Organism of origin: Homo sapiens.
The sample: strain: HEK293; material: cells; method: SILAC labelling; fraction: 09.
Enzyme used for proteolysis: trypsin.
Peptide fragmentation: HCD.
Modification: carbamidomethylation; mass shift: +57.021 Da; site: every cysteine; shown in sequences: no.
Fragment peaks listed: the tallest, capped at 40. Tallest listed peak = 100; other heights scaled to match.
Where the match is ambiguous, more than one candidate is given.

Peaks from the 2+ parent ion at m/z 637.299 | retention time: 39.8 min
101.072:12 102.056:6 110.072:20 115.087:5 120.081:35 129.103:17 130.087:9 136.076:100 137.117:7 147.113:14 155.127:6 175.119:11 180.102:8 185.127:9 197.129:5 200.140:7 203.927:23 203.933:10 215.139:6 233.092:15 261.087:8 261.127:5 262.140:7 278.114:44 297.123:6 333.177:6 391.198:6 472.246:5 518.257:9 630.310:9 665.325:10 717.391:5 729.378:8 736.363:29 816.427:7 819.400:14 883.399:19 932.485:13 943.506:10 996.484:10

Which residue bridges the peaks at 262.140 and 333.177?
Subtraction gives 71.037, which matches the residue mass of alanine (A) (71.037).

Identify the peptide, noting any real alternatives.
YNIM(ox)AFNAADK (prob. 99%)

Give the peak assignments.
imm F (120.081); y1-H2O (129.103); y1-NH3 (130.087); imm Y (136.076); y1 (147.113); b2-NH3 (261.087); internal-IM(ox) (261.127); y2 (262.140); b2 (278.114); y3 (333.177); b3 (391.198); y5 (518.257); y6 (665.325); y7 (736.363); y8-CH4SO (819.400); y8 (883.399); y9-CH4SO (932.485); y9 (996.484)

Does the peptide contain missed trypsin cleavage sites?
Count: 0.